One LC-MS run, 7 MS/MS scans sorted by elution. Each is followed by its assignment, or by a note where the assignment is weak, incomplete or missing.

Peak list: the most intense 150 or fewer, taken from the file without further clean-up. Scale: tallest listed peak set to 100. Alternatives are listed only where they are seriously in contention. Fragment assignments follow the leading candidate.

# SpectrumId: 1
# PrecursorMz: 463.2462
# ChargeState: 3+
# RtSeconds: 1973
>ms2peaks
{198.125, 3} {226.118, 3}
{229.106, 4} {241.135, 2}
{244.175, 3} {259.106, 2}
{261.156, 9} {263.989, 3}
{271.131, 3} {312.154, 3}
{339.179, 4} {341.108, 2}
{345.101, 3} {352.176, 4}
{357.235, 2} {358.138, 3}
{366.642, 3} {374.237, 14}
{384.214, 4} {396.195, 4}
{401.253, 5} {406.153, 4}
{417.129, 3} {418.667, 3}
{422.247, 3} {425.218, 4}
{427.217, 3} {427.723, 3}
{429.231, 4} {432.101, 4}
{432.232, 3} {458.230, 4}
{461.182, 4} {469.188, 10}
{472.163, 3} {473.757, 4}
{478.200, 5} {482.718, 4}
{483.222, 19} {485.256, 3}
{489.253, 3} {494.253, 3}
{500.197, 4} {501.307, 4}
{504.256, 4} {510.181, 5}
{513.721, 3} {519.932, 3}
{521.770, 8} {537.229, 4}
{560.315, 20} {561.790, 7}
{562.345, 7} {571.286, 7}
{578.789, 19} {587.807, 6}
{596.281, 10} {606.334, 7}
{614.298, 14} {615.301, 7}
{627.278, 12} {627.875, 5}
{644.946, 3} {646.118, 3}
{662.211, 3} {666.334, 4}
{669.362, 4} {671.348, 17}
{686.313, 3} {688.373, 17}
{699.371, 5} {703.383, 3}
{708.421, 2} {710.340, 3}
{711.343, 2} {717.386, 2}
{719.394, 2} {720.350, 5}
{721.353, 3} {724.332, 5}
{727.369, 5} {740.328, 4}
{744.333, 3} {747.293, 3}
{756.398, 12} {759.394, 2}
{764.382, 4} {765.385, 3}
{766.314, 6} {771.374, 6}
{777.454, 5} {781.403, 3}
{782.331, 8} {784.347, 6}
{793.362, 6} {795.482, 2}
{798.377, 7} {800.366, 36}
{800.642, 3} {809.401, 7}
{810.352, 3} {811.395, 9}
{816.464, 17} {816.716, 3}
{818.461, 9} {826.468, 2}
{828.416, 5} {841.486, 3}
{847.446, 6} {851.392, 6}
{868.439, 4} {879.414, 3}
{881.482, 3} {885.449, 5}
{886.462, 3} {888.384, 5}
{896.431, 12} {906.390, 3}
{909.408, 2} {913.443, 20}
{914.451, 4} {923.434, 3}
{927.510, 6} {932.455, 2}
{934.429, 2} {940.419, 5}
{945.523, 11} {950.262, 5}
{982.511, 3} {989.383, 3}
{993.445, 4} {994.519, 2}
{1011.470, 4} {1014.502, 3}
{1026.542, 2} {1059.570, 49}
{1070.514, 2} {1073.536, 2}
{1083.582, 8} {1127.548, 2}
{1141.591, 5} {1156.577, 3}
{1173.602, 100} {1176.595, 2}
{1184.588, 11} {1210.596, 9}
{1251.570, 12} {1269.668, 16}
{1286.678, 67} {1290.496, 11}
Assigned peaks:
m/z 1173.602: y9
m/z 1286.678: y10
m/z 1059.570: y8
m/z 560.315: y4
m/z 578.789: y9-NH3++
m/z 671.348: y5-NH3
m/z 688.373: y5
m/z 816.464: y6
m/z 1269.668: y10-NH3
m/z 374.237: y3
m/z 945.523: y7
m/z 811.395: b7-NH3
m/z 261.156: y2
m/z 521.770: y8-NH3++
m/z 927.510: y7-H2O
m/z 828.416: b7
m/z 425.218: b4-H2O
m/z 312.154: b3-NH3
m/z 1156.577: y9-NH3
m/z 1014.502: b8
Likeliest peptide: TLNNEKQWINK - 99%
Modifications: none; Matched intensity: 38%; Bonds covered: 9 of 10; Protein match: Haptoglobin (HP, P00738); Precursor neutral mass: 1386.717 Da; Termini: one end was not made by the enzyme

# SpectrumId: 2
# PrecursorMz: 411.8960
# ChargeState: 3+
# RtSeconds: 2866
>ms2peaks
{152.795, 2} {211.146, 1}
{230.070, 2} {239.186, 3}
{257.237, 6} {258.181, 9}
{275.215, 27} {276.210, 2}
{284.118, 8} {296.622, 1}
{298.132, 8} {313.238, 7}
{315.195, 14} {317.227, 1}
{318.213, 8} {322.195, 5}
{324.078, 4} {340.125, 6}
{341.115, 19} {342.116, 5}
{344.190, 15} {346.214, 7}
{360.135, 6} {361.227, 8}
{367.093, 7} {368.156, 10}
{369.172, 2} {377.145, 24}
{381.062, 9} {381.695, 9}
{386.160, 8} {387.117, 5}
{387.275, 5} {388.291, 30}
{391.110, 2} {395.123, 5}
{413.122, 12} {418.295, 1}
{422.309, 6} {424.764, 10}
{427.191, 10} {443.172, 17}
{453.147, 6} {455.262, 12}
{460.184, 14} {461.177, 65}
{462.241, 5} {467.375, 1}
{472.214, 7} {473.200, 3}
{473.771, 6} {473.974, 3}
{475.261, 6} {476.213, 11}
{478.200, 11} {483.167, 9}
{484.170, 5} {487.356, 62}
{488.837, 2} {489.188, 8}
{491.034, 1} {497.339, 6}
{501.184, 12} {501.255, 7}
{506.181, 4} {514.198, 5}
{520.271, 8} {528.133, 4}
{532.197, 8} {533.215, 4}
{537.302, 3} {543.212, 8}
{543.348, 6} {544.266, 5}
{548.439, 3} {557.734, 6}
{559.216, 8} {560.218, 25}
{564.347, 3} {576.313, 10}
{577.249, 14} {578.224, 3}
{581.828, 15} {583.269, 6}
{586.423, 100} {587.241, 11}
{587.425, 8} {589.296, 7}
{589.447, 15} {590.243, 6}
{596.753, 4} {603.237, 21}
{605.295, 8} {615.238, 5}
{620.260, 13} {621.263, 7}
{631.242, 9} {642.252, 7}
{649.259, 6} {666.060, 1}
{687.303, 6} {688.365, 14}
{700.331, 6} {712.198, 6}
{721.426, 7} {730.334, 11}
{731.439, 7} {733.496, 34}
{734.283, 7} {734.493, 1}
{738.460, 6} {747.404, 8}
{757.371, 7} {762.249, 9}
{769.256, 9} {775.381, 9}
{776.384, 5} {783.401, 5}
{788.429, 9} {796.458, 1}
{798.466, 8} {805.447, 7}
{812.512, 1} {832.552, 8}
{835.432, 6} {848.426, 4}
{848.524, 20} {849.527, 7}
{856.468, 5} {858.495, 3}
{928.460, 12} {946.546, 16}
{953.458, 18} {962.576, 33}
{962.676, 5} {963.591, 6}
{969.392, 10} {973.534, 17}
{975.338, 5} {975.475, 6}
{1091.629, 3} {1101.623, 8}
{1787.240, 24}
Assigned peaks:
m/z 586.423: y5
m/z 487.356: y4
m/z 733.496: y6
m/z 962.576: y8
m/z 388.291: y3
m/z 377.145: internal NDF
m/z 848.524: y7
m/z 581.828: y10++
m/z 501.184: b5
m/z 476.213: internal NDFV
m/z 424.764: y7++
m/z 368.156: b4-H2O
m/z 258.181: y2-NH3
m/z 631.242: b6-NH3
m/z 587.425: y5 iso1
m/z 386.160: b4
m/z 849.527: y7 iso1
m/z 346.214: internal FVV
m/z 473.200: a5
m/z 537.302: y9-H2O++
m/z 734.493: y6 iso1
Likeliest peptide: AAENDFVVLKK - 99%
Modifications: none; Matched intensity: 30%; Bonds covered: 7 of 10; Protein match: Keratin, type II cytoskeletal 4 (KRT4, P19013); Precursor neutral mass: 1232.666 Da; Termini: one end was not made by the enzyme

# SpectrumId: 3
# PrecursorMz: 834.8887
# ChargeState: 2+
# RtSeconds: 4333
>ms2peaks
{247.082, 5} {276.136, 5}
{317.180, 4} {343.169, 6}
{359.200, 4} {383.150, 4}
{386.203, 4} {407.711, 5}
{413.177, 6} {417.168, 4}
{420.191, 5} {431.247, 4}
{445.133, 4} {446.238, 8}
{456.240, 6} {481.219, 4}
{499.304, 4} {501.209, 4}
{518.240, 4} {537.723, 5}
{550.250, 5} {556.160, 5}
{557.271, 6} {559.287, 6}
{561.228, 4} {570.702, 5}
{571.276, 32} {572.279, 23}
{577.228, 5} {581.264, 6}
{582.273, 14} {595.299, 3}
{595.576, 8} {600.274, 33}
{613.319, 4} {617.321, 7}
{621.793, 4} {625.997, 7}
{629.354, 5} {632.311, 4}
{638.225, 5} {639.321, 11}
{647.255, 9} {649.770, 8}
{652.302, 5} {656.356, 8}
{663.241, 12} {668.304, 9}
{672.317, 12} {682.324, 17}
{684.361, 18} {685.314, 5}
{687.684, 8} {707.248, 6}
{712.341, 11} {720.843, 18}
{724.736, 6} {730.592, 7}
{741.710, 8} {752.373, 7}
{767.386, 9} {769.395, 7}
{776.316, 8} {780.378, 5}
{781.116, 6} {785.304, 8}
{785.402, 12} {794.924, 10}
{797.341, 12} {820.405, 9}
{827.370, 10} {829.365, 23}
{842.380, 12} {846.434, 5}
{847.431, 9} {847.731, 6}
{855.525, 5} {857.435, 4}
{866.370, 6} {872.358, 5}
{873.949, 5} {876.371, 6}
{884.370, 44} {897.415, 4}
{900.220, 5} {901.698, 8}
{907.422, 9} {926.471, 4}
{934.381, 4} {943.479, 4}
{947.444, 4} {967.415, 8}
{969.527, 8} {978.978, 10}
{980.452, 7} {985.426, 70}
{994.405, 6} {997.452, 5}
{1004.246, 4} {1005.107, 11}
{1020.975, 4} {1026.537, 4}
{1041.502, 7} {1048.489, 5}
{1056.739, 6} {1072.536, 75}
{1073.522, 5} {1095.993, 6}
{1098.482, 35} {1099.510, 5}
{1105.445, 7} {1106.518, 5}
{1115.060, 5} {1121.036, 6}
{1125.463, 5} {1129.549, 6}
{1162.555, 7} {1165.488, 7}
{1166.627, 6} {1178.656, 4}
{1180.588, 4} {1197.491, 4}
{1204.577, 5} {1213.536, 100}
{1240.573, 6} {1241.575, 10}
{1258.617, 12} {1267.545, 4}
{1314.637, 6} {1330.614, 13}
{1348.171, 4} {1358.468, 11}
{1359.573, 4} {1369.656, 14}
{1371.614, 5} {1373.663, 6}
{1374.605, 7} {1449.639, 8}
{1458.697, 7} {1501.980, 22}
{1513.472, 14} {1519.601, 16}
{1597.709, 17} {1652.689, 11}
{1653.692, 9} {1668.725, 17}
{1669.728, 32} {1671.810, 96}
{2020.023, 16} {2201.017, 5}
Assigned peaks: none made
Likeliest peptide: no reliable match
Precursor neutral mass: 1667.763 Da

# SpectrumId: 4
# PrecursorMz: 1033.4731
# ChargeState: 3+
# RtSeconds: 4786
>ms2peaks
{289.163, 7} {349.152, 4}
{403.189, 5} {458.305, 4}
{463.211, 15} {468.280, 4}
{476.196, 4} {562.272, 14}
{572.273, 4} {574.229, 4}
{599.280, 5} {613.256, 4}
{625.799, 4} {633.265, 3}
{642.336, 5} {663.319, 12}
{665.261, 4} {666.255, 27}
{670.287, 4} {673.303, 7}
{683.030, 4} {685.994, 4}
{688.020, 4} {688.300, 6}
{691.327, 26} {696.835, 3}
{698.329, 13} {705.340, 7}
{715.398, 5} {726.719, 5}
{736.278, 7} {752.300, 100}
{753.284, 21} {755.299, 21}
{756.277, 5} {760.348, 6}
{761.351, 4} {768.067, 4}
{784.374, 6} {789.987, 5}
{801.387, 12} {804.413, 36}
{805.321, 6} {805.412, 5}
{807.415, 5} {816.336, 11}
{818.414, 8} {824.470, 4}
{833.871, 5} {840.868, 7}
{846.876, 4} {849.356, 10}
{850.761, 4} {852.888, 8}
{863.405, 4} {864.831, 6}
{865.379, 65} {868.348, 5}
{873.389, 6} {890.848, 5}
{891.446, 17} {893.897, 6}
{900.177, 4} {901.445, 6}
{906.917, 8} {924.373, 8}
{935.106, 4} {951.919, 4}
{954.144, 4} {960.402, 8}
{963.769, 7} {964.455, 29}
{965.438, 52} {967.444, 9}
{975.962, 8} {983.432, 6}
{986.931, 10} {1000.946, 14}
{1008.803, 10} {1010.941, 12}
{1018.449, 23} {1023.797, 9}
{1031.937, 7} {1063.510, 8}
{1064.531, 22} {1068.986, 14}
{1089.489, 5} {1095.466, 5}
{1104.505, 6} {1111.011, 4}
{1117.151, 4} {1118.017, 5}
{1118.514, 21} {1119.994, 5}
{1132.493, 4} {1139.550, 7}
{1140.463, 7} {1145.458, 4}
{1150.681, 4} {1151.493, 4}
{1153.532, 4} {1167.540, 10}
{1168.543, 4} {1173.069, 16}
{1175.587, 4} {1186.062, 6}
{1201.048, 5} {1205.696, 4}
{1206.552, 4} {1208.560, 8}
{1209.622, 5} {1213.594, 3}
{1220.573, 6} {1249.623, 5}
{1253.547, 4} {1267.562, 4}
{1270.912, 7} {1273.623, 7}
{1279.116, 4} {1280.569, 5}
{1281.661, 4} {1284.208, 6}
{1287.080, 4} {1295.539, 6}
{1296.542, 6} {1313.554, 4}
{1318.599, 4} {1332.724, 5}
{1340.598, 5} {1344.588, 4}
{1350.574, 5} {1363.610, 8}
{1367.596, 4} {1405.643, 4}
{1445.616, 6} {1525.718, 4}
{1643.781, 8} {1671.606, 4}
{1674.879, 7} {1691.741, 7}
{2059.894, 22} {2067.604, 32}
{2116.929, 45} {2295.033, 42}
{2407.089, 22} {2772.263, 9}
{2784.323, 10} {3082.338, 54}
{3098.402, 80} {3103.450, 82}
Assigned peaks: none made
Likeliest peptide: not identified
Precursor neutral mass: 3097.397 Da

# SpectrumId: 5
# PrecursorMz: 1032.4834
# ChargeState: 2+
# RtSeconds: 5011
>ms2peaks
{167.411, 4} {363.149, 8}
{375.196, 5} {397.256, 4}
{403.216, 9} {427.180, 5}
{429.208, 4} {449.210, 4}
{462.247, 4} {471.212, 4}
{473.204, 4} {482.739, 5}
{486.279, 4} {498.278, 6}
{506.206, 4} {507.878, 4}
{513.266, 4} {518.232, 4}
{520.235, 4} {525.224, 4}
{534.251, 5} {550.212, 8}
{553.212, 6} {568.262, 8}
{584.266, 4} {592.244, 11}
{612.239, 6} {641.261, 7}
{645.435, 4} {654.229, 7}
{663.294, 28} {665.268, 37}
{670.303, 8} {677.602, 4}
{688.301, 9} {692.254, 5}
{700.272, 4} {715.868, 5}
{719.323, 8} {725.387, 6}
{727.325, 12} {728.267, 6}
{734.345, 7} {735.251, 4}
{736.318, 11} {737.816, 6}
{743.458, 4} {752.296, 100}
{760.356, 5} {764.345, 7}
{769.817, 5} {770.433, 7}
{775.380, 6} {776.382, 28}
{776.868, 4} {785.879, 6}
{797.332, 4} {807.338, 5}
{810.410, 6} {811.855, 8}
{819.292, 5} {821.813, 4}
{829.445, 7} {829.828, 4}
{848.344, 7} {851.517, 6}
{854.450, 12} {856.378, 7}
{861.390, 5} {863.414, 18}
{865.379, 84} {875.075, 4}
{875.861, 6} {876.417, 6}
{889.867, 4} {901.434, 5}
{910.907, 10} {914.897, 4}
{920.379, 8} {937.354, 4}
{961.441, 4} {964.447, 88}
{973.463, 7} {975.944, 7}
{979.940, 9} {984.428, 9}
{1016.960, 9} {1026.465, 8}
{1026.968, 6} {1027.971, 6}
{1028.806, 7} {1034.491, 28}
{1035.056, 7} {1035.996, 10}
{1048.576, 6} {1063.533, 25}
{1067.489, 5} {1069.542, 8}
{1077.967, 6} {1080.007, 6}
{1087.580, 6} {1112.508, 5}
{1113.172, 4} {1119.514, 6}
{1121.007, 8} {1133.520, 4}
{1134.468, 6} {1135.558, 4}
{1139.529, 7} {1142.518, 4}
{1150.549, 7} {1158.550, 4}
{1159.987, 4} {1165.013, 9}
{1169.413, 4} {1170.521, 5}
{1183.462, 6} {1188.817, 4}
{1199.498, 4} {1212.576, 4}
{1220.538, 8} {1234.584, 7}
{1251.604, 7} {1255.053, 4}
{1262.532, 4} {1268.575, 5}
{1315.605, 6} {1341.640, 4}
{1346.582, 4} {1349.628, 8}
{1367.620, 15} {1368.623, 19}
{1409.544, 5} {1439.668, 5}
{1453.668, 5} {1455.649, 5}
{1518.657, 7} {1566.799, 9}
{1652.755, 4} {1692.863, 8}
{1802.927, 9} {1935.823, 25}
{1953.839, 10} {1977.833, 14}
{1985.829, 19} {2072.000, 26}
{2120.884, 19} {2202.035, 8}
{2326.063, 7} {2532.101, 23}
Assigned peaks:
m/z 752.296: y6
m/z 964.447: y8
m/z 865.379: y7
m/z 665.268: y5
m/z 1063.533: y9
m/z 727.325: y13++
m/z 688.301: y6-CH4SO
m/z 1150.549: y10
m/z 1251.604: y11
m/z 848.344: y7-NH3
m/z 1234.584: y11-NH3
m/z 1453.668: y13
m/z 518.232: y4
m/z 1133.520: y10-NH3
Likeliest peptide: MQTHISDTSVVLSM(ox)DNNR - 75%
Precursor neutral mass: 2062.952 Da

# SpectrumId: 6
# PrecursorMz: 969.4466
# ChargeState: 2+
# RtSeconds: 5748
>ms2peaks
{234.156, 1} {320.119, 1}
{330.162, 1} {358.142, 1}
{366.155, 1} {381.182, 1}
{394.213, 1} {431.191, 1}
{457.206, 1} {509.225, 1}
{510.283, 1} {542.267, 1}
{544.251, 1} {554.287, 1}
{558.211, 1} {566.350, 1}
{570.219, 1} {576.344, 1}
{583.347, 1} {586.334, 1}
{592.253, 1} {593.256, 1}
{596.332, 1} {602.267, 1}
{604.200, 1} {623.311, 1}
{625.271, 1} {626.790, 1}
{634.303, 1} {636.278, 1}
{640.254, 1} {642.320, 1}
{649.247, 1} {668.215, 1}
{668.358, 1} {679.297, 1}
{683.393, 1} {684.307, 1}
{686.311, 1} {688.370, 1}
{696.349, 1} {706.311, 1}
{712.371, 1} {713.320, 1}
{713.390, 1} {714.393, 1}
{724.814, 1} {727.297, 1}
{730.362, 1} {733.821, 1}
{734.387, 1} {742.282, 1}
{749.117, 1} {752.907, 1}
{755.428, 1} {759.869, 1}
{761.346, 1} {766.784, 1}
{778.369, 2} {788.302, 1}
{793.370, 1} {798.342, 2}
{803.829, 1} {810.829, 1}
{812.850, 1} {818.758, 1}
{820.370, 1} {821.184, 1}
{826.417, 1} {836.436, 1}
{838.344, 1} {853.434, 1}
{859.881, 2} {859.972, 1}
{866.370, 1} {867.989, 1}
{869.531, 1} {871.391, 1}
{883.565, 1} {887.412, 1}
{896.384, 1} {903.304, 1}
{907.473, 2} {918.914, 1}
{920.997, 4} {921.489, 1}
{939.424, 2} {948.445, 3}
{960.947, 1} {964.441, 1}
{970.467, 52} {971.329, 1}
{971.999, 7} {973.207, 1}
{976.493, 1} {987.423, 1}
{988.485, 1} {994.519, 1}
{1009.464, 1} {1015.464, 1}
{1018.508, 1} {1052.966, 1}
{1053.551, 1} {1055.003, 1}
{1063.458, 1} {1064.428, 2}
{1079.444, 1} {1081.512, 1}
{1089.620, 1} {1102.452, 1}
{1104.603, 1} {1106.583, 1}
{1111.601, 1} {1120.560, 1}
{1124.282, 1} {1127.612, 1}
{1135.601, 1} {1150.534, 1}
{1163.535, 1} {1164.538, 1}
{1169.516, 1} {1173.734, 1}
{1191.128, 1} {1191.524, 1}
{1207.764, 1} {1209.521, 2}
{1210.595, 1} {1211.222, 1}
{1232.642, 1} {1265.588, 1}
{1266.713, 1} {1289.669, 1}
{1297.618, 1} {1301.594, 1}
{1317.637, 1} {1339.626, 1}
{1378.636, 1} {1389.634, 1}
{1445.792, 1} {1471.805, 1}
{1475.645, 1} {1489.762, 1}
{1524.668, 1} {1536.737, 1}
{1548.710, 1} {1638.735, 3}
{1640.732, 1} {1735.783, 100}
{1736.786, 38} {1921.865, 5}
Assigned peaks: none made
Likeliest peptide: unassigned
Precursor neutral mass: 1936.879 Da

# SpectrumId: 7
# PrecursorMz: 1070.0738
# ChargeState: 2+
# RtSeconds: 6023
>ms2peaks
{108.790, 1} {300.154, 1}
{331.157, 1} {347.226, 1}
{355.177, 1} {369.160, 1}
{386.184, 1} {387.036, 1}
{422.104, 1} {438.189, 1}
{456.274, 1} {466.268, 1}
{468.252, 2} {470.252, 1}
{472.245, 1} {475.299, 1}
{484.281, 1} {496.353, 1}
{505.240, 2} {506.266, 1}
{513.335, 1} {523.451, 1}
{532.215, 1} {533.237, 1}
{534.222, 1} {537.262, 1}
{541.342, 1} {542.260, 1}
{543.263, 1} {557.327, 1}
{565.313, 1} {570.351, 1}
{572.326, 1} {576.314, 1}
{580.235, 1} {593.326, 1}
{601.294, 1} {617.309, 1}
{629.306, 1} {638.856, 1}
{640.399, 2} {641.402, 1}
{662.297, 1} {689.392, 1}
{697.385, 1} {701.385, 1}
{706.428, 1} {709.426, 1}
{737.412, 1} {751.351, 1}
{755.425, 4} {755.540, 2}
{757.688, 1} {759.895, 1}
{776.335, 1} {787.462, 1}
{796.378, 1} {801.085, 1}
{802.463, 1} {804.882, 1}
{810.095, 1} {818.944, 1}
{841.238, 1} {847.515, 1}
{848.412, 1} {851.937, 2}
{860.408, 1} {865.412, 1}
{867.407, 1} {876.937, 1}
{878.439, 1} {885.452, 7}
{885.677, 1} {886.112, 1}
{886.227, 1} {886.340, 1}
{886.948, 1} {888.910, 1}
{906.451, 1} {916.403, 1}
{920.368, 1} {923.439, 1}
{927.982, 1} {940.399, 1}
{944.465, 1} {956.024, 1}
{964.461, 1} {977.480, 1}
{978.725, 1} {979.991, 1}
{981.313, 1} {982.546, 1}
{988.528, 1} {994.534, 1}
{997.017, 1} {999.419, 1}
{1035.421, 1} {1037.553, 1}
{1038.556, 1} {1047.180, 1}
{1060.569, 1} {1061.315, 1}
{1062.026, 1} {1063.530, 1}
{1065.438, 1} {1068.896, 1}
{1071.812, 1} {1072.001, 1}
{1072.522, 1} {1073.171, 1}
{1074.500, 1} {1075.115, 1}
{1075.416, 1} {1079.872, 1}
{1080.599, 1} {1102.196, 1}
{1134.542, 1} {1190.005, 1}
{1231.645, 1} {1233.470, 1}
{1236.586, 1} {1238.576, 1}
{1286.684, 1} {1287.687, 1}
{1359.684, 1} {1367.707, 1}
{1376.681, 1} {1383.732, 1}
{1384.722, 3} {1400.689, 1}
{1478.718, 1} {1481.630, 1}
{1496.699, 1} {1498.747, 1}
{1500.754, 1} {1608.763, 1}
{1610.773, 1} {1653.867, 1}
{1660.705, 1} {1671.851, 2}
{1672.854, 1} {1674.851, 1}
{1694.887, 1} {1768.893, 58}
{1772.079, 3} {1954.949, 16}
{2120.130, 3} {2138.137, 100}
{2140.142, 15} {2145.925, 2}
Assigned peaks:
m/z 755.425: b7
m/z 1384.722: y12
m/z 640.399: b6
m/z 641.402: b6 iso1
m/z 997.017: b18++
m/z 1367.707: y12-NH3
m/z 737.412: b7-H2O
m/z 541.342: b5
Likeliest peptide: LAVKEVDPQVN(deam)WAALVEEK - 15%; or LAVKEVDPQVNWAALVEEK as its M+1 isotope - 15%; or LAVKEVDPQ(deam)VNWAALVEEK - 10%
Deamidation and a 13C precursor both add about 1 Da.
Precursor neutral mass: 2138.133 Da

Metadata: Biological source: Homo sapiens. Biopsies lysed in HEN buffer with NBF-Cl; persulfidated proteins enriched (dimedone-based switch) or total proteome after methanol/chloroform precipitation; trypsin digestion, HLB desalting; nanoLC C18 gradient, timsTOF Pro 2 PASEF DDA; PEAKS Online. Sample details: material: esophageal biopsy. The proteins were cleaved with trypsin. The data come from timsTOF Pro 2.